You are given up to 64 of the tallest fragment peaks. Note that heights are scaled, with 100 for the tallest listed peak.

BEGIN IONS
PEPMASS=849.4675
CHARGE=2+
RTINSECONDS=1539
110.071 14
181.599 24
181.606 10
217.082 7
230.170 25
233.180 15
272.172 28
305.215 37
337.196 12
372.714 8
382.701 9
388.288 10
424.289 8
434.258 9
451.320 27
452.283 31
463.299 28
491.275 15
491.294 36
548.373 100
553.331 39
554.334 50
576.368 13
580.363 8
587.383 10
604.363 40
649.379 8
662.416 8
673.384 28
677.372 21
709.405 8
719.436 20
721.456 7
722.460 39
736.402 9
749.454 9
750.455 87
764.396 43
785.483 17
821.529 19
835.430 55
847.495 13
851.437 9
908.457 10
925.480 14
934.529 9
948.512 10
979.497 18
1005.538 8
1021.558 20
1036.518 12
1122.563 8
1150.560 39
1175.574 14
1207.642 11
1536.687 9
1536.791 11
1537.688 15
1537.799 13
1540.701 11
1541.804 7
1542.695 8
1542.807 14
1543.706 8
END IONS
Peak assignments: 305.22 (intact tag) | 451.32 (y1) | 463.30 (a1) | 491.29 (b1) | 548.37 (y2) | 649.38 (a2) | 662.42 (y3) | 677.37 (b2) | 719.44 (y4) | 847.50 (y6) | 851.44 (b4) | 908.46 (b5) | 934.53 (y7) | 979.50 (b6) | 1021.56 (y8) | 1036.52 (b7) | 1122.56 (a8) | 1150.56 (b8) | 1207.64 (y9)
Proposed sequence: (tmtpro)-WWSSGAGNPK(tmtpro)
Confidence in the match: very strong, 99%
Elemental formula: C66[13C]14H118N16[15N]4O20
Calculated monoisotopic mass: 1696.9182 Da
Precursor error: +1.3 ppm
Bond coverage: 9 of 9
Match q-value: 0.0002
Measured neutral mass: 1696.920 Da
Order taken from the database: none

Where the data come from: The sample was prepared from Mus musculus. Recorded for this sample: multiplex: pooled TMTpro-16plex channels of mixed experimental conditions. Digest: trypsin. The instrument in this experiment was Orbitrap Eclipse; ions were fragmented by HCD.